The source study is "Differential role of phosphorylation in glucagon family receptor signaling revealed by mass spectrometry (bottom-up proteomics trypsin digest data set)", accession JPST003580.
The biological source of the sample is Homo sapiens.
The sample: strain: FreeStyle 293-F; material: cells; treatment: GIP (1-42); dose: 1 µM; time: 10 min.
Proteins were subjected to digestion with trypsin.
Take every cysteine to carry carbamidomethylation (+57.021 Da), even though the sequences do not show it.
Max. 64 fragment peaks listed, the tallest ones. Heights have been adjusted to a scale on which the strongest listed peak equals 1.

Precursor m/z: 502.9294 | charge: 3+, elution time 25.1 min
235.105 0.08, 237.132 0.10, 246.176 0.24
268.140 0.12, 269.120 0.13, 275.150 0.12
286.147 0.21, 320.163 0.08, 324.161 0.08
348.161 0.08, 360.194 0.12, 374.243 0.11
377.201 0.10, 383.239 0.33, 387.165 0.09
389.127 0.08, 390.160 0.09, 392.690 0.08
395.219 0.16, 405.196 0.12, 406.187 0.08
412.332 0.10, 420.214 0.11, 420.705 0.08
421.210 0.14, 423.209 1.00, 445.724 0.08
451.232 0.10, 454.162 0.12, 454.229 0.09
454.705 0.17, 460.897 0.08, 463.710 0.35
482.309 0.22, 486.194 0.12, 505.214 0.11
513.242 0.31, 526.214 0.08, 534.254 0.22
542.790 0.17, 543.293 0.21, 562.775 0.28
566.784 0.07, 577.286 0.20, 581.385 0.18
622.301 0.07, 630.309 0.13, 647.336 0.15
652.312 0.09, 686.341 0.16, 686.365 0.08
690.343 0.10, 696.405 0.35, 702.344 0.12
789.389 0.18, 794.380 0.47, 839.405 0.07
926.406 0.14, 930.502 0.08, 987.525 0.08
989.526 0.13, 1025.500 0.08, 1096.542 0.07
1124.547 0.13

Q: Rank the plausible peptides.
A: ERHPGSFDVVHVK (99%)

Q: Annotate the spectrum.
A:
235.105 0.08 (internal SF), 237.132 0.10 (internal VH), 246.176 0.24 (unassigned)
268.140 0.12 (b2-18), 269.120 0.13 (b2-17), 275.150 0.12 (unassigned)
286.147 0.21 (b2), 320.163 0.08 (unassigned), 324.161 0.08 (unassigned)
348.161 0.08 (unassigned), 360.194 0.12 (unassigned), 374.243 0.11 (unassigned)
377.201 0.10 (unassigned), 383.239 0.33 (y3), 387.165 0.09 (unassigned)
389.127 0.08 (unassigned), 390.160 0.09 (unassigned), 392.690 0.08 (unassigned)
395.219 0.16 (a3), 405.196 0.12 (b3-18), 406.187 0.08 (b3-17)
412.332 0.10 (unassigned), 420.214 0.11 (unassigned), 420.705 0.08 (unassigned)
421.210 0.14 (unassigned), 423.209 1.00 (b3), 445.724 0.08 (unassigned)
451.232 0.10 (internal DVVH), 454.162 0.12 (unassigned), 454.229 0.09 (unassigned)
454.705 0.17 (b8-18^2), 460.897 0.08 (unassigned), 463.710 0.35 (b8^2)
482.309 0.22 (y4), 486.194 0.12 (unassigned), 505.214 0.11 (unassigned)
513.242 0.31 (b9^2), 526.214 0.08 (unassigned), 534.254 0.22 (unassigned)
542.790 0.17 (y10^2), 543.293 0.21 (y10^2 13C), 562.775 0.28 (b10^2)
566.784 0.07 (unassigned), 577.286 0.20 (b5), 581.385 0.18 (y5)
622.301 0.07 (b11-18^2), 630.309 0.13 (unassigned), 647.336 0.15 (unassigned)
652.312 0.09 (unassigned), 686.341 0.16 (unassigned), 686.365 0.08 (unassigned)
690.343 0.10 (unassigned), 696.405 0.35 (y6), 702.344 0.12 (unassigned)
789.389 0.18 (unassigned), 794.380 0.47 (unassigned), 839.405 0.07 (unassigned)
926.406 0.14 (b8), 930.502 0.08 (y8), 987.525 0.08 (y9)
989.526 0.13 (unassigned), 1025.500 0.08 (unassigned), 1096.542 0.07 (unassigned)
1124.547 0.13 (b10)

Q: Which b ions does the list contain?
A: b2, b3, b5, b8, b9 and b10.

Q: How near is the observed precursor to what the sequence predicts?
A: Theoretical m/z 502.9319; mass error -5.0 ppm.